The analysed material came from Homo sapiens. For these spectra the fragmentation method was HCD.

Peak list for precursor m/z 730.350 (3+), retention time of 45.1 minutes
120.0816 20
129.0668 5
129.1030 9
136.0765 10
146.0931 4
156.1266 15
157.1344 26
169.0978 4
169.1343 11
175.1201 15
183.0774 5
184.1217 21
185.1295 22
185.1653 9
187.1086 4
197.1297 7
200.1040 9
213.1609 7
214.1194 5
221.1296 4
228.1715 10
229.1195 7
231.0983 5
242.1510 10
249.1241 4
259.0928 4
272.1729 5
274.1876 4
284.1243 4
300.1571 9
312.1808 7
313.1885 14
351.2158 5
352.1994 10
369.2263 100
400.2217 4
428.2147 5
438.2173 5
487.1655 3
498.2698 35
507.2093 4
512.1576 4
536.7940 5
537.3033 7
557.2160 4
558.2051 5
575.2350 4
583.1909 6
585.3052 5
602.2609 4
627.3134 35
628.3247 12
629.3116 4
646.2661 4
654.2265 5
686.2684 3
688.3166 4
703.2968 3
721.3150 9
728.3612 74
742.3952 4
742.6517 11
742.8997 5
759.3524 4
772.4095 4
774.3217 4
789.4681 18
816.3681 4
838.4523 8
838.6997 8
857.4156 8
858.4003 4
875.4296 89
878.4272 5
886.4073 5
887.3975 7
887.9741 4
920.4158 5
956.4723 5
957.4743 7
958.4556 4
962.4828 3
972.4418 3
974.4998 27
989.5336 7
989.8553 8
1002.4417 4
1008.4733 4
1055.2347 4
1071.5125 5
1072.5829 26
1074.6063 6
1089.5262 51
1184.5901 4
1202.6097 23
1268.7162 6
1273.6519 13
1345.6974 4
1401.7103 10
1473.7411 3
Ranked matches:
1) [+43.0058]-LQSGQC[+57.0215]AGAALDVFTEEPPR (almost certain)
Modified residues: carbamylation on the N-terminus and carbamidomethylation on C6
Formula: C92H145N27O33S
Calculated mass: 2188.0219 Da
Explained intensity: 63%
Backbone bonds with an ion: 12 of 19
Observed mass: 2188.028 Da
Order taken from the database: L1-A7, G8-A9
Fragment ions: imm F 120.0816 | internal AG 129.0668 | a1 129.1030 | internal AL-CO 157.1344 | y1 175.1201 | internal AL 185.1295 | internal AGA 200.1040 | internal FT-CO 221.1296 | internal LD 229.1195 | internal TE 231.0983 | internal FT 249.1241 | internal EE 259.0928 | y2 272.1729 | internal ALD 300.1571 | internal GAAL 313.1885 | y3-H2O 351.2158 | y3-NH3 352.1994 | y3 369.2263 | y7^2 438.2173 | y4 498.2698 | internal FTEE 507.2093 | y5 627.3134 | y11-H2O^2 628.3247 | y6 728.3612 | y7-H2O 857.4156 | y7-NH3 858.4003 | y7 875.4296 | y8-NH3 957.4743 | y8 974.4998 | y19-NH3^2 1008.4733 | y9-H2O 1071.5125 | y9 1089.5262 | y10-H2O 1184.5901 | y10 1202.6097 | y11 1273.6519 | y13 1401.7103